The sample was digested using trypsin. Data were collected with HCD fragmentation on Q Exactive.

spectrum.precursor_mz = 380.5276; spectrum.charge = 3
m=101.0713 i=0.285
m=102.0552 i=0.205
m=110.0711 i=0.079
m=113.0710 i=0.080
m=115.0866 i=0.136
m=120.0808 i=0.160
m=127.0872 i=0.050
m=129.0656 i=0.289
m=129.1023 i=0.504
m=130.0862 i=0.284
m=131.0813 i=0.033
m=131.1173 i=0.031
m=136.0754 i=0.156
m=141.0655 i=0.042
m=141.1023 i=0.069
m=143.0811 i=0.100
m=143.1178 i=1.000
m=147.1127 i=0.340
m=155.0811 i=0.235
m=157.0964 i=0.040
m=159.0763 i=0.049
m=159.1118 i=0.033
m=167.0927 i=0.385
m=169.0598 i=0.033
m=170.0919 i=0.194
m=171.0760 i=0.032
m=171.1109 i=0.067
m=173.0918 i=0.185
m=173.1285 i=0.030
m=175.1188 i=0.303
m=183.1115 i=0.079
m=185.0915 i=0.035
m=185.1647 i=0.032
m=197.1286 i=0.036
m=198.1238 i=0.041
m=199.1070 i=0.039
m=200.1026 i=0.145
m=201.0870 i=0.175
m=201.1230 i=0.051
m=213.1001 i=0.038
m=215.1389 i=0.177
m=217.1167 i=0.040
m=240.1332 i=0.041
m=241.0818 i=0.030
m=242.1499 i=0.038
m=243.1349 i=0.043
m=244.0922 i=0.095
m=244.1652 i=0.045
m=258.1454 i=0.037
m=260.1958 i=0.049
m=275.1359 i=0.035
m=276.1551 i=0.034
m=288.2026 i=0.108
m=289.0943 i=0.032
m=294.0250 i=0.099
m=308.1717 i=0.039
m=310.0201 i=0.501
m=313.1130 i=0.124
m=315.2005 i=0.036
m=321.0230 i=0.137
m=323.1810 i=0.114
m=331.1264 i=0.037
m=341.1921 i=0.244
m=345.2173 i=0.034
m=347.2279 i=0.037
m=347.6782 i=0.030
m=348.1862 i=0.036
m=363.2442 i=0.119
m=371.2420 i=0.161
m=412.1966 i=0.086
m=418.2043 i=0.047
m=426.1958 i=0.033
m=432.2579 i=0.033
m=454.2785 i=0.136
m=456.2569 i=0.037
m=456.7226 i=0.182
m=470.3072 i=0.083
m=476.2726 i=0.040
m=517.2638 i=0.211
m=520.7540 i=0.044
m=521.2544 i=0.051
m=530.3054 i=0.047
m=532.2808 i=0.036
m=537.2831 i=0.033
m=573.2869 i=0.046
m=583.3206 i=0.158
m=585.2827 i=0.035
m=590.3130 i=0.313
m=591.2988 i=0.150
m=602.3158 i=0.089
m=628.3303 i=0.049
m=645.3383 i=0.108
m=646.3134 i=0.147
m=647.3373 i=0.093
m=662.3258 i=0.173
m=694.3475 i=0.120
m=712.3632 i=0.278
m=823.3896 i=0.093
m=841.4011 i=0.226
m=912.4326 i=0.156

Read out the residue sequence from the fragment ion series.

A precursor at m/z 380.5276 with charge 3+ means a neutral mass of 1138.561 Da.

y ions, from the C-terminus, starting at water plus a proton (19.018):
y1 147.1127: +128.0949 = K
y2 341.1921: +194.0794 = H(+57.02)
y3 454.2785: +113.0864 = L/I
y4 583.3206: +129.0421 = E
y5 712.3632: +129.0426 = E
y6 841.4011: +129.0379 = E
y7 912.4326: +71.0315 = A
Subtracting the last y ion from MH+: 227.14 = tentatively A + R, or L/I + N, or Q + V, order unknown

These steps get as far as <227.14>AEEELH[Carbamidomethyl]K, leaving the gaps open. L is written for L/I.

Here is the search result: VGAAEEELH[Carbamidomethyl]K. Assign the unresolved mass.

227.14 Da is VGA, whose residues add up to 227.127.
Its calculated mass is 1138.562 Da, and the precursor gives 1138.561.

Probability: 90%
What each peak is:
147.1127,y1+ +K
341.1921,y2+ +H[Carbamidomethyl]
454.2785,y3+ +L
583.3206,y4+ +E
712.3632,y5+ +E
841.4011,y6+ +E
912.4326,y7+ +A
456.7226,y7++
520.7540,y9++ +GA
157.0964,b2+ +VG
130.0862,y1-NH3+
323.1810,y2-H2O+
694.3475,y5-H2O+
347.6782,y5-H2O++
823.3896,y6-H2O+
412.1966,y6-H2O++
129.1023,a2+
200.1026,internal GAA
102.0552,Imm-E
110.0711,Imm-H
521.2544,y9++ isotope